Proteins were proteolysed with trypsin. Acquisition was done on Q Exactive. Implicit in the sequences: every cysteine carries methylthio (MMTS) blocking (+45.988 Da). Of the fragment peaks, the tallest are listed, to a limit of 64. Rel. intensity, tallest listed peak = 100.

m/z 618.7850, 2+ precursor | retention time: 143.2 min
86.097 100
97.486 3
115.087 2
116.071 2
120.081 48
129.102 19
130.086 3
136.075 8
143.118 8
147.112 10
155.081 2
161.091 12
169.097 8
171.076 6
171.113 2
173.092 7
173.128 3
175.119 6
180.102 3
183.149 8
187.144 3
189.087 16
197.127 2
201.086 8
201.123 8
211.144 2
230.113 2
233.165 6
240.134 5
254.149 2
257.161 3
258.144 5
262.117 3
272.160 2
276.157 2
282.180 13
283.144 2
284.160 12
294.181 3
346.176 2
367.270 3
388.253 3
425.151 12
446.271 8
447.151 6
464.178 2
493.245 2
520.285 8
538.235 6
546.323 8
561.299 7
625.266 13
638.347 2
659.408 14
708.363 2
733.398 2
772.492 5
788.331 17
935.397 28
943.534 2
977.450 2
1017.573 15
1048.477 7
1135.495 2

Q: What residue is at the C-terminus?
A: K, that is, lysine.

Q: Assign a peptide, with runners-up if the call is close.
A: TSIFYSLCEK (99%)

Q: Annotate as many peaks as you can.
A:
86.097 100 Imm-L/I
97.486 3 ?
115.087 2 ?
116.071 2 ?
120.081 48 Imm-F
129.102 19 y1-18
130.086 3 y1-17
136.075 8 Imm-Y
143.118 8 ?
147.112 10 y1
155.081 2 ?
161.091 12 a2
169.097 8 ?
171.076 6 b2-18
171.113 2 ?
173.092 7 ?
173.128 3 int. SI-28
175.119 6 ?
180.102 3 ?
183.149 8 ?
187.144 3 ?
189.087 16 b2
197.127 2 ?
201.086 8 ?
201.123 8 int. SI
211.144 2 ?
230.113 2 ?
233.165 6 ?
240.134 5 ?
254.149 2 ?
257.161 3 ?
258.144 5 y2-18
262.117 3 ?
272.160 2 ?
276.157 2 y2
282.180 13 ?
283.144 2 ?
284.160 12 b3-18
294.181 3 ?
346.176 2 ?
367.270 3 ?
388.253 3 ?
425.151 12 y3
446.271 8 ?
447.151 6 ?
464.178 2 ?
493.245 2 ?
520.285 8 ?
538.235 6 y4
546.323 8 ?
561.299 7 ?
625.266 13 y5
638.347 2 ?
659.408 14 ?
708.363 2 ?
733.398 2 ?
772.492 5 ?
788.331 17 y6
935.397 28 y7
943.534 2 ?
977.450 2 ?
1017.573 15 ?
1048.477 7 y8
1135.495 2 ?

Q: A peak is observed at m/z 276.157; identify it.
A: The m/z 276.157 peak is y2, meaning the last 2 residues (EK), charge 1+.

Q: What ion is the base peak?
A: Peak m/z 86.097 -> Imm-L/I: the immonium ion of leucine or isoleucine.

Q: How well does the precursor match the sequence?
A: m/z (calc) = 618.7856; error = -1.0 ppm.